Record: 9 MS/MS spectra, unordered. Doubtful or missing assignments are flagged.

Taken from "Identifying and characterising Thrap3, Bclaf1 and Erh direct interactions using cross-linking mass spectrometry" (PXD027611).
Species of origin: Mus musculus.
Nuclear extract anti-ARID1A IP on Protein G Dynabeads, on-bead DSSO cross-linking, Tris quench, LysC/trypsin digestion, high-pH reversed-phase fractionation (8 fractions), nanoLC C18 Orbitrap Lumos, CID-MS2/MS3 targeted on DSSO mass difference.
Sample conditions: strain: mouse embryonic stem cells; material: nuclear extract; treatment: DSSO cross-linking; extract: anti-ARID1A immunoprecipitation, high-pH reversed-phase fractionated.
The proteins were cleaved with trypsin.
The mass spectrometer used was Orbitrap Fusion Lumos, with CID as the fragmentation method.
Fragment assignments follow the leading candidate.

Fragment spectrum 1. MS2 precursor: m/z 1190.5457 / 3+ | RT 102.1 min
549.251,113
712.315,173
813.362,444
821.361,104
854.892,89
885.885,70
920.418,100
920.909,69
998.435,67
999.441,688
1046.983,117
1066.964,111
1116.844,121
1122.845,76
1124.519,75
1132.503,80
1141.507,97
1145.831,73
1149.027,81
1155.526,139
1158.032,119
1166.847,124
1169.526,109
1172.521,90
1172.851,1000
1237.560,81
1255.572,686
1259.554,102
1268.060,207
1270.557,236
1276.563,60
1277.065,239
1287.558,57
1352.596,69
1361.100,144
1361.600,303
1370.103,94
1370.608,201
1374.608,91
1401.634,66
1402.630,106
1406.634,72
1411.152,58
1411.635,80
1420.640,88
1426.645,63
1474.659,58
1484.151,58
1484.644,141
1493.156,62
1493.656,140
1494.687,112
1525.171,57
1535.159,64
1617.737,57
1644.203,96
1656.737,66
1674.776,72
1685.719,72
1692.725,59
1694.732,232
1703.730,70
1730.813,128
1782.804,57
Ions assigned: 821.361 is y7, 1406.634 is y13, 1730.813 is y17, 1255.572 is b13, 1237.560 is b13-H2O
Peptide matches:
- VSAPPGSSAQQNMPPQMMGGPIQASAEVAQQGTMW (0.60)

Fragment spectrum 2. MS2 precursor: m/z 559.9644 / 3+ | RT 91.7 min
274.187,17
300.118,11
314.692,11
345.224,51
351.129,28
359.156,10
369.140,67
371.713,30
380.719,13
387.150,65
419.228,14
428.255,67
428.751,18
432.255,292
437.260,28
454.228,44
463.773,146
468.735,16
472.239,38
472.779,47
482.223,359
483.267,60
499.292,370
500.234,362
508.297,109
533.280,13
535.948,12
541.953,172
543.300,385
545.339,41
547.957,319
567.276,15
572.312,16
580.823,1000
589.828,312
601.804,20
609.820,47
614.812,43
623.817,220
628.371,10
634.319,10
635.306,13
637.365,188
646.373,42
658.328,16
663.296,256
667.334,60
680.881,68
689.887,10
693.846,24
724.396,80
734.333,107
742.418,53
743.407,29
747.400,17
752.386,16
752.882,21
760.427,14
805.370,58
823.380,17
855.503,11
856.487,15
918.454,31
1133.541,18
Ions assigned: 274.187 is y2, 345.224 is y3, 432.255 is y4, 545.339 is y5, 760.427 is y7, 380.719 is y7^2+, 437.260 is y8^2+, 472.779 is y9^2+, 508.297 is y10^2+, 589.828 is y11^2+, 646.373 is y12^2+, 680.881 is y13^2+, 724.396 is y14^2+, 483.267 is y14^3+, 387.150 is b4, 500.234 is b5, 663.296 is b6, 734.333 is b7, 805.370 is b8, 918.454 is b9, 1133.541 is b11, 628.371 is y6-H2O, 314.692 is y6-H2O^2+, 742.418 is y7-H2O, 743.407 is y7-NH3, 371.713 is y7-H2O^2+, 855.503 is y8-H2O, 856.487 is y8-NH3, 428.255 is y8-H2O^2+, 428.751 is y8-NH3^2+, 463.773 is y9-H2O^2+, 499.292 is y10-H2O^2+, 580.823 is y11-H2O^2+, 637.365 is y12-H2O^2+, 300.118 is b3-H2O, 369.140 is b4-H2O, 482.223 is b5-H2O, 359.156 is a4, 472.239 is a5, 635.306 is a6, 419.228 is internal-LYAA
Peptide matches:
- ETSS[-18.0106]LYAALNTLSAVR (0.50)
- ETS[-18.0106]SLYAALNTLSAVR (0.30)
Same sequence; the site is what is uncertain.

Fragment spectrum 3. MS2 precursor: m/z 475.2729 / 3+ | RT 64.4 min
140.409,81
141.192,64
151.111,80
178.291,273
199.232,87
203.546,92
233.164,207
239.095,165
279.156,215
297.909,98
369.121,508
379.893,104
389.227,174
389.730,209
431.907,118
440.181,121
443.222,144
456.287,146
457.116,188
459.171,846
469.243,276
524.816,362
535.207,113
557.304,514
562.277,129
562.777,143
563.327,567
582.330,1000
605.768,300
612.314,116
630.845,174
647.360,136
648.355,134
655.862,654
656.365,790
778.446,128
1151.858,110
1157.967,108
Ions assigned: 557.304 is y5, 279.156 is y5^2+, 456.287 is y8^2+, 524.816 is y9^2+, 655.862 is y11^2+, 582.330 is b10^2+, 443.222 is y4-NH3, 630.845 is b11-NH3^2+, 233.164 is a2, 656.365 is y11^2+ isotope
Peptide matches:
- IFDHIKLPQANK (0.90)
Bonds covered: 5 of 11

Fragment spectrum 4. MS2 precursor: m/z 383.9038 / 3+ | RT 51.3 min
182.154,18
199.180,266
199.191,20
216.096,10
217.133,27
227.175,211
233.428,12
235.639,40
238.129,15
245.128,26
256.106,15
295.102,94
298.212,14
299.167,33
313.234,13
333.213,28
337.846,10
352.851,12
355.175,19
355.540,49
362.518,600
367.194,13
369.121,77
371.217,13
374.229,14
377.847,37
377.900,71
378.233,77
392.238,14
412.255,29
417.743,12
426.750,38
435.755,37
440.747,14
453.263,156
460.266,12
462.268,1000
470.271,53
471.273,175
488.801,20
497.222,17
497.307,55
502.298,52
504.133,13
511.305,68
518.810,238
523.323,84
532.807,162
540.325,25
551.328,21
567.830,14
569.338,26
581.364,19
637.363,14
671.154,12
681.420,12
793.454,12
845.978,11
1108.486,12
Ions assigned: 333.213 is y3, 470.271 is y4, 235.639 is y4^2+, 569.338 is y5, 392.238 is y7^2+, 426.750 is y8^2+, 462.268 is y9^2+, 518.810 is y10^2+, 227.175 is b2, 298.212 is b3, 581.364 is b6, 502.298 is b10^2+, 551.328 is y5-H2O, 417.743 is y8-H2O^2+, 453.263 is y9-H2O^2+, 199.180 is a2, 377.900 is prec-H2O^3+, 378.233 is prec-H2O^3+ isotope
Peptide matches:
- LLAS[-18.0106]TLVHSVK (0.85)
Bonds covered: 8 of 10

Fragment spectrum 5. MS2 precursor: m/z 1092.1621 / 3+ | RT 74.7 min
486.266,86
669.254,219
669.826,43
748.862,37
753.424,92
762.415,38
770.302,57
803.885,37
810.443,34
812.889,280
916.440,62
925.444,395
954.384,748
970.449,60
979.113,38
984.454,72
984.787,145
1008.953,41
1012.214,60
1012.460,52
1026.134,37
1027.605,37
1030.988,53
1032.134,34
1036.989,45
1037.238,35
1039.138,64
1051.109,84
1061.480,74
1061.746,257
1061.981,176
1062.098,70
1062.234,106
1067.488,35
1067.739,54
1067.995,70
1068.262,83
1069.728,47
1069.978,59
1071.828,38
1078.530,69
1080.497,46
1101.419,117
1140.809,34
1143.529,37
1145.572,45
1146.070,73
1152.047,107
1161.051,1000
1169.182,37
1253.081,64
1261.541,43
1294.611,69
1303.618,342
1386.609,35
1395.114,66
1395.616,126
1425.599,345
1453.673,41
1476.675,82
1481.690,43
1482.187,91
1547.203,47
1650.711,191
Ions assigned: 669.254 is y6, 770.302 is y7, 954.384 is y9, 1101.419 is y10, 1425.599 is y13, 1650.711 is y15, 486.266 is b4, 753.424 is b7, 810.443 is b8, 669.826 is b13^2+, 748.862 is b15^2+, 812.889 is b17^2+, 925.444 is b19^2+, 1030.988 is b21^2+, 1161.051 is b23^2+, 1303.618 is b26^2+, 1481.690 is b30^2+, 1547.203 is b31^2+, 803.885 is b17-H2O^2+, 916.440 is b19-H2O^2+, 1078.530 is b22-H2O^2+, 1152.047 is b23-H2O^2+, 1294.611 is b26-H2O^2+, 1482.187 is b30^2+ isotope
Peptide matches:
- VRTEPGIGPEGNMGTGAPQPNLM[+15.9949]PSTPDSGMY (0.90)
Bonds covered: 14 of 31

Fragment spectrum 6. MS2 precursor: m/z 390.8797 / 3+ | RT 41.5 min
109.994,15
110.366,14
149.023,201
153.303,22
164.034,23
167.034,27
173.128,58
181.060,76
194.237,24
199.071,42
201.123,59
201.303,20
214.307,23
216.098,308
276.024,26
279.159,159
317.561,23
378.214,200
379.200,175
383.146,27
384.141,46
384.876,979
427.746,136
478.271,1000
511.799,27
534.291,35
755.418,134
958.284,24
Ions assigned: 755.418 is y6, 378.214 is y6^2+, 427.746 is y7^2+, 478.271 is y8^2+, 216.098 is b2, 199.071 is b2-NH3, 384.876 is prec-H2O^3+, 173.128 is internal-TV-CO, 201.123 is internal-TV
Peptide matches:
- SQTVPFHLNK (0.75)

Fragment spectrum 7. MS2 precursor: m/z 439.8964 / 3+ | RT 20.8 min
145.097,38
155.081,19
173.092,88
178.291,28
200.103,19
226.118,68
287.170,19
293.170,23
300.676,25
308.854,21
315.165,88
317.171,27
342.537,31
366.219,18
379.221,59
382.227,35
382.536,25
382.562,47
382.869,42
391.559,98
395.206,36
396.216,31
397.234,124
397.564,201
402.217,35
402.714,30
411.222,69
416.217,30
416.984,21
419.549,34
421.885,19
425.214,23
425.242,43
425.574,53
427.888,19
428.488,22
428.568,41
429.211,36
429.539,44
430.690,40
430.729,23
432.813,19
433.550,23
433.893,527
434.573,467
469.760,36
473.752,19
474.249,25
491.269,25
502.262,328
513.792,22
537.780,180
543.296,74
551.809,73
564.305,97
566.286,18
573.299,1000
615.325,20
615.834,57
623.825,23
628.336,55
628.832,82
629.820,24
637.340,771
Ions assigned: 402.714 is y8^2+, 473.752 is y10^2+, 502.262 is y11^2+, 537.780 is y12^2+, 573.299 is y13^2+, 382.536 is y13^3+, 623.825 is y14^2+, 416.217 is y14^3+, 173.092 is b2, 315.165 is b4, 155.081 is b2-H2O, 226.118 is b3-H2O, 425.214 is b6-H2O, 145.097 is a2, 287.170 is a4, 433.893 is prec-H2O^3+, 200.103 is internal-AAG
Peptide matches:
- ATAAGAAGLAGGHHR (0.85)
Bonds covered: 6 of 14

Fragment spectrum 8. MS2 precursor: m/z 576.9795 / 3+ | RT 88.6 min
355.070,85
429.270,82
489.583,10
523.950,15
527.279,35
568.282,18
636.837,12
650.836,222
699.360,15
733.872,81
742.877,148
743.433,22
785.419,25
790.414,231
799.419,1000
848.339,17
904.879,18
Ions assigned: 429.270 is y4, 650.836 is b11^2+, 699.360 is b12^2+, 742.877 is b13^2+, 799.419 is b14^2+, 733.872 is b13-H2O^2+, 790.414 is b14-H2O^2+
Peptide matches:
- NEDIISHLHQIPSLL (0.90)
Bonds covered: 4 of 14

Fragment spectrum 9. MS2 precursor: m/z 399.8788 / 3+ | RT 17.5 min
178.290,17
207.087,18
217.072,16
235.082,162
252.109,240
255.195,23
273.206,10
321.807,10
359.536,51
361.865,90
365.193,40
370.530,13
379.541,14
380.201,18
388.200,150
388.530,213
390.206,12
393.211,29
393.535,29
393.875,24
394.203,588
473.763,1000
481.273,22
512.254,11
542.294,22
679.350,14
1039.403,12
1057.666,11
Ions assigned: 473.763 is y8^2+, 542.294 is y9^2+, 361.865 is y9^3+, 252.109 is b2, 380.201 is b3, 512.254 is b9^2+, 235.082 is b2-NH3, 393.875 is prec-H2O^3+, 394.203 is prec-NH3^3+
Peptide matches:
- NHKPS[-18.0106]RSFSR (0.15)
- NHKPSRS[-18.0106]FSR (0.15)
- NHKPSRSFS[-18.0106]R (0.15)
Same sequence; the site is what is uncertain.